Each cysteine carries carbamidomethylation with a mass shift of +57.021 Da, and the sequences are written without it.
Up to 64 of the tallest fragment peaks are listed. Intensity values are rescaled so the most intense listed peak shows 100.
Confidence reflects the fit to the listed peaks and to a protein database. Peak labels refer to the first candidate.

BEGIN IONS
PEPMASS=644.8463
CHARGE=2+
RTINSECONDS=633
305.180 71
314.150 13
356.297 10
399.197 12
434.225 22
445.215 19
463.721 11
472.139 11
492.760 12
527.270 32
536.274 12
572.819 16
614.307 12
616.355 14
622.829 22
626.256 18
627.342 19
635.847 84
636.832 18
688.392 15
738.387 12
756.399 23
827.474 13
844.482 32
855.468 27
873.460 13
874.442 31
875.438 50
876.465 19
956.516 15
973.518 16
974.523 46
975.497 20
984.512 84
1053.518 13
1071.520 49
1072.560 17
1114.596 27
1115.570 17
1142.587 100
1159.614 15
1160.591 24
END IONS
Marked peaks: [(305.180, "y3"), (434.225, "y4"), (445.215, "b5"), (492.760, "b10²⁺"), (527.270, "b11-H2O²⁺"), (536.274, "b11²⁺"), (572.819, "y11²⁺"), (635.847, "precursor-H2O²⁺"), (738.387, "b8-H2O"), (756.399, "b8"), (827.474, "a9"), (844.482, "y8"), (855.468, "b9"), (956.516, "a10"), (984.512, "b10"), (1142.587, "b12")]
Candidates:
1. GSGSRPLTVESAK (confidence 99%)
Molecular formula: C53H93N17O20
Monoisotopic mass: 1287.6783 Da
Mass error: -0.2 ppm
Intensity explained: 52%
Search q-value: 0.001
Taxon: Myxococcus xanthus
Neutral mass: 1287.678 Da

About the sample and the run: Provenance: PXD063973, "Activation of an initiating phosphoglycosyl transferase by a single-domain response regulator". Taxon: Myxococcus xanthus DK 1622. Sample details: strain: DK1622 background; material: cells. Digestion protease: trypsin. MS/MS on Orbitrap Exploris 480, fragmentation by HCD.